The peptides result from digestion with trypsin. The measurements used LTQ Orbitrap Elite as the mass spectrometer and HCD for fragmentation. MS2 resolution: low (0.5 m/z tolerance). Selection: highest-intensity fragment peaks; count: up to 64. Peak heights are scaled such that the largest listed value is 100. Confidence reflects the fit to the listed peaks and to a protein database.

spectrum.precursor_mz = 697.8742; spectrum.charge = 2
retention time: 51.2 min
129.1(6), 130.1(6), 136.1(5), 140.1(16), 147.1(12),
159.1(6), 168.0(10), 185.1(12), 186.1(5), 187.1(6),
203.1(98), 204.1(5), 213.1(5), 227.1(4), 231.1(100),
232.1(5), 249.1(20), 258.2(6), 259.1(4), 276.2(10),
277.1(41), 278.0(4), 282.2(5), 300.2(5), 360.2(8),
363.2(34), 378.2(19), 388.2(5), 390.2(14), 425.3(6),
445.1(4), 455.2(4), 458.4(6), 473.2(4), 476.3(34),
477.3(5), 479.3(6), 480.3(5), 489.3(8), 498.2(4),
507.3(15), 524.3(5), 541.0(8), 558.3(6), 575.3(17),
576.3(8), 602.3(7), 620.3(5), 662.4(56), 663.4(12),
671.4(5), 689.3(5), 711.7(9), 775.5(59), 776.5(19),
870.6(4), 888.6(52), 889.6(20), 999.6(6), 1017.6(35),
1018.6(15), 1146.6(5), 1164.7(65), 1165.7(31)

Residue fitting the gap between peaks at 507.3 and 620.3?
They sit 113.0 apart, and that matches leucine or isoleucine (L/I) (residue mass 113.1).

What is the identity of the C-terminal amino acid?
Lysine, K.

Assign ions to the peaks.
y1-18 129.1 | y1 147.1 | a2 203.1 | b2-18 213.1 | b2 231.1 | y2-18 258.2 | y2 276.2 | b3-18 360.2 | y3 363.2 | b3 378.2 | y7^2 388.2 | y4-18 458.4 | y4 476.3 | y4 isotope 477.3 | a4 479.3 | b4-18 489.3 | b4 507.3 | y5-17 558.3 | y5 575.3 | y5 isotope 576.3 | b5-18 602.3 | b5 620.3 | y6 662.4 | y6 isotope 663.4 | y7 775.5 | y7 isotope 776.5 | y8-18 870.6 | y8 888.6 | y8 isotope 889.6 | y9-18 999.6 | y9 1017.6 | y9 isotope 1018.6 | y10-18 1146.6 | y10 1164.7 | y10 isotope 1165.7

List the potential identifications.
1. TEFELLSVLSEK | 99%

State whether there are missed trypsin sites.
Count: 0.

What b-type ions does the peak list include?
b2, b3, b4 and b5.

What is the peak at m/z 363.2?
m/z 363.2 is labelled y3, which refers to the last 3 residues (SEK), charge 1+.

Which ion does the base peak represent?
mz=231.1; ion=b2; description=the first 2 residues (TE), charge 1+